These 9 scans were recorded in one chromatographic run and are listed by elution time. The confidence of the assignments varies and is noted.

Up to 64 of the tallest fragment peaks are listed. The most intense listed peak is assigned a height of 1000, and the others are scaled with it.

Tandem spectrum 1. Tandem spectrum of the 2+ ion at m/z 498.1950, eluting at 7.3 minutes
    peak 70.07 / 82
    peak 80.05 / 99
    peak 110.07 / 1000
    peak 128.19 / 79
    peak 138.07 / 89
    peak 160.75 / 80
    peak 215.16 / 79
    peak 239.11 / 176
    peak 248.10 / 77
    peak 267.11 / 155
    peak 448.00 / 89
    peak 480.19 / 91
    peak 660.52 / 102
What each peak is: b(2) 267.11, a(2) 239.11, imm(H) 110.07
Potential peptides:
1. HEC(+57.02)AC(+57.02)YR - 60%
2. other - 40%

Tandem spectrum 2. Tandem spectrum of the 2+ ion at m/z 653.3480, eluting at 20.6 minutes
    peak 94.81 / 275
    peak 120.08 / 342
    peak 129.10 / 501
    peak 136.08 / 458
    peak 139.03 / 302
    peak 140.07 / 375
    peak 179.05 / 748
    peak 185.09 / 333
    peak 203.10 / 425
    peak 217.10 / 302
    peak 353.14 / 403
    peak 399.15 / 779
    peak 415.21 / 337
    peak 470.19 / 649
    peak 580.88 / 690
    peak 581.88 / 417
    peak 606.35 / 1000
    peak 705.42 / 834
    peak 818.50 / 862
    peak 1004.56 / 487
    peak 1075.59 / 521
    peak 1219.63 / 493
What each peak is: y(6) 606.35, y(7) 705.42, y(8) 818.50, y(10) 1004.56, y(11) 1075.59, y(1)-18 129.10, b(4)-18 399.15, b(5)-18 470.19, a(2) 203.10
Potential peptides:
1. ETADALVTTGLSK - 90%
Modified residues: none; Calculated monoisotopic mass: 1304.6824 Da; Cleavages seen: 5 of 12

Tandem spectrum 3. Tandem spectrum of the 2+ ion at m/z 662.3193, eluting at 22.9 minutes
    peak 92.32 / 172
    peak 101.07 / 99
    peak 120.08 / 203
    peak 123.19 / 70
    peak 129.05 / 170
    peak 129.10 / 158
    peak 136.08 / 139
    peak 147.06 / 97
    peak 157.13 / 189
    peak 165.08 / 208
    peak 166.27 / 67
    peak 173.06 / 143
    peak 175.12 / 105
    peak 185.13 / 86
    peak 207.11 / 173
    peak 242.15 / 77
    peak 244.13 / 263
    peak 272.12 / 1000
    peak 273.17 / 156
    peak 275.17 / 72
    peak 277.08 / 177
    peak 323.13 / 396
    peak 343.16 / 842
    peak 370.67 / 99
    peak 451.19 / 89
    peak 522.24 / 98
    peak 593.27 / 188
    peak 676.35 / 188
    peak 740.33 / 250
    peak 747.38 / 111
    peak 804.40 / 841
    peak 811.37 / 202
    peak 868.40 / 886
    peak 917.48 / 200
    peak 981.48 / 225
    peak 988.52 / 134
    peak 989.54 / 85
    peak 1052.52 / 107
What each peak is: y(1) 175.12, y(3) 451.19, y(4) 522.24, y(5) 593.27, y(6) 740.33, y(6)^2+ 370.67, y(7) 811.37, y(8) 868.40, y(9) 981.48, y(10) 1052.52, b(2) 173.06, b(3) 272.12, b(4) 343.16, y(7)-64 747.38, y(8)-64 804.40, y(9)-64 917.48, y(10)-64 988.52, a(3) 244.13, internal-AI-28 157.13, internal-AI 185.13, internal-AIG 242.15, internal-M(+15.99)E 277.08, imm(F) 120.08
Potential peptides:
1. DGVAIGAFAAM(+15.99)ER - 99%
Modified residues: oxidation on M11; Calculated monoisotopic mass: 1322.6289 Da; Cleavages seen: 10 of 12

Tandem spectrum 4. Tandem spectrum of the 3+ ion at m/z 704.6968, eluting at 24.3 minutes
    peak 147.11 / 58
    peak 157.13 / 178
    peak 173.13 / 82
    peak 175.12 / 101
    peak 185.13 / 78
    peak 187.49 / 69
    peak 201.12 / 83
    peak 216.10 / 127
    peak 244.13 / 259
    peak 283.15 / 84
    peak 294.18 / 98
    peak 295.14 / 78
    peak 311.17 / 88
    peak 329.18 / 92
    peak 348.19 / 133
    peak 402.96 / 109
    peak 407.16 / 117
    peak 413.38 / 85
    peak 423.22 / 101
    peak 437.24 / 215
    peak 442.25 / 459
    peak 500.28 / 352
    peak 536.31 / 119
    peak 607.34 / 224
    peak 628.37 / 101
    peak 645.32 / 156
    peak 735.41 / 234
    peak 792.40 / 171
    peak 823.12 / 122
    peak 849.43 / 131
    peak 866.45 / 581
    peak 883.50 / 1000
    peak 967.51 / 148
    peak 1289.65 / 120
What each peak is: y(1) 175.12, y(4) 500.28, y(5) 628.37, y(8) 883.50, y(8)^2+ 442.25, y(11) 1289.65, y(11)^2+ 645.32, y(13)^2+ 792.40, b(2) 201.12, b(3) 329.18, b(3)-18 311.17, a(2) 173.13, internal-SQ 216.10, internal-FF 295.14, internal-SLF 348.19, internal-YQD 407.16
Potential peptides:
1. LSQSLFFYQDPGTKPVER - 90%
Modified residues: none; Calculated monoisotopic mass: 2111.0688 Da; Cleavages seen: 8 of 17

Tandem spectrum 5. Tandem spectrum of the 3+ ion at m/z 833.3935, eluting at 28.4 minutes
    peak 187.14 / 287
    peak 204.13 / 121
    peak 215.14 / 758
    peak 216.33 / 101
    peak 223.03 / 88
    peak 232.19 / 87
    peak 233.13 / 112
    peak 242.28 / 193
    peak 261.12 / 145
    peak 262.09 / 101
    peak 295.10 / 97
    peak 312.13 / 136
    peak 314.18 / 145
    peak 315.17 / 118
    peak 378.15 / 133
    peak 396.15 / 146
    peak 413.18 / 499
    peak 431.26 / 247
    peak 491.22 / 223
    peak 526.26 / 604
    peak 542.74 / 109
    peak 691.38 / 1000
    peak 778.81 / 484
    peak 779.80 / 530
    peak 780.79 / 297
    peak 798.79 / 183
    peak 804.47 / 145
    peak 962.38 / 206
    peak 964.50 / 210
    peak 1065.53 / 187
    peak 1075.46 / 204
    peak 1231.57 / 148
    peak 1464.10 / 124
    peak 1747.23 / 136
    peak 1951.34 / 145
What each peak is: y(2) 204.13, y(4) 431.26, y(6) 691.38, y(7) 804.47, y(8) 964.50, y(9) 1065.53, b(8) 962.38, b(9) 1075.46, b(11) 1231.57, y(3)-18 314.18, y(3)-17 315.17
Potential peptides:
1. DKEEC(+57.02)TAQLVGMATC(+57.02)LPYVQGK - 90%
Modified residues: carbamidomethylation on C5 and carbamidomethylation on C15; Calculated monoisotopic mass: 2497.1651 Da; Cleavages seen: 9 of 21

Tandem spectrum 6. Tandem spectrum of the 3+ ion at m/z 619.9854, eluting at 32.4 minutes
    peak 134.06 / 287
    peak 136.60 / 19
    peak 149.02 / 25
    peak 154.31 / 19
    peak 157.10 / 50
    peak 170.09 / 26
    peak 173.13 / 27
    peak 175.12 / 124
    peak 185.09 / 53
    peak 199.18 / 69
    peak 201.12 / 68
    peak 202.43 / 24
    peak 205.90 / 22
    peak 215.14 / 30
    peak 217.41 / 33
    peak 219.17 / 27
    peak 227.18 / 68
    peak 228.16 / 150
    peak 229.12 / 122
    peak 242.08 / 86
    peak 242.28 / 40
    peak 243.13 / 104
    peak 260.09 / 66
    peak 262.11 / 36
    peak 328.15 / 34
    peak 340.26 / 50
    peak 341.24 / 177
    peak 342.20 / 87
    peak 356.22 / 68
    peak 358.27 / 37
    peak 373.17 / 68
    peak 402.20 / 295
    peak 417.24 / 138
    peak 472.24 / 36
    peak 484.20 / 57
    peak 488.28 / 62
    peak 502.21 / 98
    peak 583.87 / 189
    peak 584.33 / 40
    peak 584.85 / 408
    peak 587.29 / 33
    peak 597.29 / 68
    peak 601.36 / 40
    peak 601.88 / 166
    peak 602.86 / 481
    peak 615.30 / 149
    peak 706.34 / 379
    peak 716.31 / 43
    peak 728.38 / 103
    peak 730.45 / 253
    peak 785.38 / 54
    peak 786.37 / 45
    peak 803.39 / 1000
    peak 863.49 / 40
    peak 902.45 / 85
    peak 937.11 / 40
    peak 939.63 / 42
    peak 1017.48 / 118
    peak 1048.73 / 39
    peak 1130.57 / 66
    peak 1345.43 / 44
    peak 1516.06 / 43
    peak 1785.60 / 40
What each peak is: y(1) 175.12, y(3) 417.24, y(6) 706.34, y(7) 803.39, y(7)^2+ 402.20, y(8) 902.45, y(9) 1017.48, y(10) 1130.57, b(3) 260.09, b(4) 373.17, b(5) 502.21, b(6) 615.30, b(7) 728.38, y(7)-18 785.38, y(7)-17 786.37, b(3)-18 242.08, b(5)-18 484.20, b(6)-18 597.29, internal-PS-28 157.10, internal-PS 185.09, internal-LI-28 199.18, internal-DI-28 201.12, internal-IE-28 215.14, internal-LI 227.18, internal-DI 229.12, internal-IE 243.13, internal-LIL 340.26, internal-ILD 342.20, internal-IEL 356.22
Potential peptides:
1. GSDIELILDVPSSDLER - 99%
Modified residues: none; Calculated monoisotopic mass: 1856.9367 Da; Cleavages seen: 11 of 16

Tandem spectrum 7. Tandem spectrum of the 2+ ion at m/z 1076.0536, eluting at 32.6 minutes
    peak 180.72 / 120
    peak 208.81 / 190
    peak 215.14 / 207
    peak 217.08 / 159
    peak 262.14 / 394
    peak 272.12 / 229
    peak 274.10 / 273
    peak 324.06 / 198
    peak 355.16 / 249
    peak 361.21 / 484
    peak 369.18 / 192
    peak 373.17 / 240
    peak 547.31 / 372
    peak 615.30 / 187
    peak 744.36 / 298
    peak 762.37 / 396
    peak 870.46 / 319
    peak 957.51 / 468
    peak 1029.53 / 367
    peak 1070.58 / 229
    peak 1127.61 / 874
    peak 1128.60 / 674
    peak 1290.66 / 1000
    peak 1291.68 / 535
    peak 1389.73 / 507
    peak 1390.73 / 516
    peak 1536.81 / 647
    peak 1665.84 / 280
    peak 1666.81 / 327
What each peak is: y(2) 262.14, y(3) 361.21, y(5) 547.31, y(8) 870.46, y(9) 957.51, y(10) 1070.58, y(11) 1127.61, y(12) 1290.66, y(13) 1389.73, y(14) 1536.81, y(15) 1665.84, b(3) 272.12, b(4) 373.17, b(6) 615.30, b(7) 762.37, b(4)-18 355.16, b(7)-18 744.36, internal-TL 215.14, internal-DT 217.08, internal-GDT 274.10, y(13) isotope 1390.73
Potential peptides:
1. VGDTLEFVYGLSHSVSVVDK - 99%
Modified residues: none; Calculated monoisotopic mass: 2150.0895 Da; Cleavages seen: 13 of 19

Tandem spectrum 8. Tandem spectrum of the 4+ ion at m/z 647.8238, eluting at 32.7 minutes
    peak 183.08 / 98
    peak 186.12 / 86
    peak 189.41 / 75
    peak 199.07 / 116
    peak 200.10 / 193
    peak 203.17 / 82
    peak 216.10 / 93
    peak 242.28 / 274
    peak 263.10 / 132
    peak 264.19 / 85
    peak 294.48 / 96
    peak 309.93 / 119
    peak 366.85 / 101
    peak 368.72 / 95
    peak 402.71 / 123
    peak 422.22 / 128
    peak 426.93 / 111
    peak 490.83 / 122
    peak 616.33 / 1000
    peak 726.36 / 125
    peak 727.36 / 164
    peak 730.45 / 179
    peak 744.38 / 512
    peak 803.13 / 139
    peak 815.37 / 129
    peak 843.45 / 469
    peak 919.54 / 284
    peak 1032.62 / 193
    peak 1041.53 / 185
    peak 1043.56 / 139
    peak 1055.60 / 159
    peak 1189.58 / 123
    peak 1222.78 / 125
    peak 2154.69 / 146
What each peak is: y(5) 616.33, y(6) 744.38, y(7) 843.45, b(2) 200.10, b(9) 1041.53, y(6)-17 727.36, b(2)-17 183.08, b(15)-17^2+ 815.37, internal-TN 216.10
Potential peptides:
1. AQEMFAHLLFGADTNVVQPMNVR - 60%
2. other - 40%

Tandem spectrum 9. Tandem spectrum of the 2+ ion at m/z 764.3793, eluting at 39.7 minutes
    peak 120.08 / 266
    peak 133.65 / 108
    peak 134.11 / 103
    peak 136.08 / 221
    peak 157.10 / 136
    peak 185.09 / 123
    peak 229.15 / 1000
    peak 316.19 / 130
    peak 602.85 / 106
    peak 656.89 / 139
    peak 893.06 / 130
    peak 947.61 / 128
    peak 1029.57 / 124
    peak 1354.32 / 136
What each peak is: y(2) 229.15, y(3) 316.19, internal-GV 157.10, internal-SP 185.09, imm(F) 120.08, imm(Y) 136.08
Potential peptides:
1. NGGAFDAIGVYFSPI - 60%
2. other - 40%

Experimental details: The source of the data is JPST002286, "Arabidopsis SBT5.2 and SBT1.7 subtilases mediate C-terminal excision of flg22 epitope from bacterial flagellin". Recorded for this sample: organism: Arabidopsis thaliana; strain: Columbia; material: native 2D gel piece of submerged culture medium; genotype: wild type; medium: B5 liquid medium with 1% sucrose; extract: in-gel Lys-C/trypsin digest. Cleavage enzyme: trypsin. Spectra were recorded on Q Exactive using HCD fragmentation.